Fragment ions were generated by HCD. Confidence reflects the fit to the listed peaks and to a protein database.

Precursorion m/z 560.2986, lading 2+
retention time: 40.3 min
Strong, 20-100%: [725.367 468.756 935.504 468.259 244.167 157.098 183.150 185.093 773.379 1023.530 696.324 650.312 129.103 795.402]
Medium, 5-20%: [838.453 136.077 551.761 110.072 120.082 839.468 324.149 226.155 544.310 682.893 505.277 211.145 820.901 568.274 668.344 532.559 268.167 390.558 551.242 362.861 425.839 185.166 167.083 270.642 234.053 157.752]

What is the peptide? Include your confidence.
PSPLGYGGFPK
Est. probability: 99%

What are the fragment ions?
m/z 244.167: y2 +PK
m/z 505.277: y5 +GGF
m/z 668.344: y6 +Y
m/z 725.367: y7 +G
m/z 838.453: y8 +L
m/z 935.504: y9 +P
m/z 468.259: y9(2+)
m/z 185.093: b2 +PS
m/z 129.103: y1-H2O
m/z 226.155: y2-H2O
m/z 167.083: b2-H2O
m/z 157.098: a2
m/z 183.150: internal PL-CO
m/z 211.145: internal PL
m/z 268.167: internal PLG
m/z 120.082: imm. F
m/z 136.077: imm. Y
m/z 468.756: y9(2+) M+1

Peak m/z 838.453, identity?
m/z: 838.453 | Ion: y8 | Description: the last 8 residues (LGYGGFPK), charge 1+